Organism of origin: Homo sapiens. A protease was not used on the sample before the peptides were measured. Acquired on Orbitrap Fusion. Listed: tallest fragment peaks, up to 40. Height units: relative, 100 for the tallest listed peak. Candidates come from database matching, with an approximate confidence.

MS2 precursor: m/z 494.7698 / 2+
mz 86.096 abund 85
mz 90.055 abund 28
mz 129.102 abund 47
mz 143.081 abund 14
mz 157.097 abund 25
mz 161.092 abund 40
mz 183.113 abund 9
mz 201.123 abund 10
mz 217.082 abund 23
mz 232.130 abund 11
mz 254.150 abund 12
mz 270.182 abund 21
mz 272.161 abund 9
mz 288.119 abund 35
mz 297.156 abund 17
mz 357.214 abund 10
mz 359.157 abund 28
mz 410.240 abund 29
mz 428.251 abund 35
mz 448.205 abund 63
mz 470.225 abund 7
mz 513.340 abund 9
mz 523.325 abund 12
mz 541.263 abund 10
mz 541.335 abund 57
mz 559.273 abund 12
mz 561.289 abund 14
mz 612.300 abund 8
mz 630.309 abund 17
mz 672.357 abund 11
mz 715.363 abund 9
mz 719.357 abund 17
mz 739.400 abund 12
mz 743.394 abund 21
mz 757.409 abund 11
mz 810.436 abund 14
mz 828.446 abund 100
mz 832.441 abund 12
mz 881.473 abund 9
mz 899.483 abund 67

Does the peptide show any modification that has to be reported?
Negative.

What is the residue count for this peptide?
The peptide is 11 residues long.

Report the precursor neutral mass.
The calculation (m/z − 1.00728) × 2 returns 987.525 Da.

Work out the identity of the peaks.
86.10,L/I immonium
90.06,y1+
129.10,a2+
143.08,y2-H2O+
157.10,b2+
161.09,y2+
183.11,int(IS-H2O)
201.12,int(IS)
217.08,int(SE)
232.13,y3+
254.15,int(ISA-H2O)
270.18,b3+
272.16,int(ISA)
288.12,int(SEA)
357.21,b4+
359.16,int(SEAA)
410.24,b5-H2O+
428.25,b5+
448.21,y5+
513.34,a6+
523.33,b6-H2O+
541.34,b6+
561.29,y6+
719.36,y8+
739.40,b8-H2O+
757.41,b8+
810.44,b9-H2O+
828.45,b9+
832.44,y9+
881.47,b10-H2O+
899.48,b10+

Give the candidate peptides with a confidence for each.
* GVISAISEAAA	99%

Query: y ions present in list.
y1, y2, y3, y5, y6, y8 and y9.

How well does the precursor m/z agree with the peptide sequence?
Taking 494.7691 as the calculated m/z, the error equals +1.4 ppm.

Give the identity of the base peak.
The peak at m/z 828.446 is b9+: the first 9 residues (GVISAISEA), charge 1+.

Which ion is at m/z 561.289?
m/z 561.289 is labelled y6+, which refers to the last 6 residues (ISEAAA), charge 1+.